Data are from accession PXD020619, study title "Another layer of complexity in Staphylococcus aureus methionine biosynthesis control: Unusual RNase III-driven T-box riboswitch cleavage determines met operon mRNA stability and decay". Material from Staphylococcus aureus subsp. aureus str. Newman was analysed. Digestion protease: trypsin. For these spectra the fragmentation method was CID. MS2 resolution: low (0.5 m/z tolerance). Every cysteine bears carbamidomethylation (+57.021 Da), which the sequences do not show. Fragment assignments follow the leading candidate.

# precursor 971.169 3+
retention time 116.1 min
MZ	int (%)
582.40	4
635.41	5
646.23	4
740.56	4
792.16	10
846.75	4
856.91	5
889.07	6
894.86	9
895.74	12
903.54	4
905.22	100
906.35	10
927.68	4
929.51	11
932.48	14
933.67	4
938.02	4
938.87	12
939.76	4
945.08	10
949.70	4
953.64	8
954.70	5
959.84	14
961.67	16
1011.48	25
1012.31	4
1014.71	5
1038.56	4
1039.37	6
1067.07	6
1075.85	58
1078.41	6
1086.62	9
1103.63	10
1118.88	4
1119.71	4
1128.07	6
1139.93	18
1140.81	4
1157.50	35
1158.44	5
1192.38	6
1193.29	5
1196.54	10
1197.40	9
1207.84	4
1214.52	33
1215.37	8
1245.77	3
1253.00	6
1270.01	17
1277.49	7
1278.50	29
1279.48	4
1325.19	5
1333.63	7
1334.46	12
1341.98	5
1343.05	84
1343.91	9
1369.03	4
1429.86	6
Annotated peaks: y7 at 740.56, y8 +Y at 903.54, y14++ at 792.16, y16++ +PE at 905.22, y17++ +I at 961.67, y18++ +V at 1011.48, y19++ +E at 1075.85, y20++ +Y at 1157.50, y21++ +N at 1214.52, y22++ +Q at 1278.50, y23++ +E at 1343.05, y23+++ at 895.74, b9 at 1103.63, b18++ at 1086.62
Best match: VQEQNYEVIPETIVK(+8.01)DDYVLSSAQK(+8.01) - 99%
Calculated mass: 2910.4833 Da
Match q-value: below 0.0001
From protein: Putative long chain fatty acid-CoA ligase VraA (NWMN_0123, A0A0H3K687)
Protein's organism: Staphylococcus aureus
Observed mass: 2910.485 Da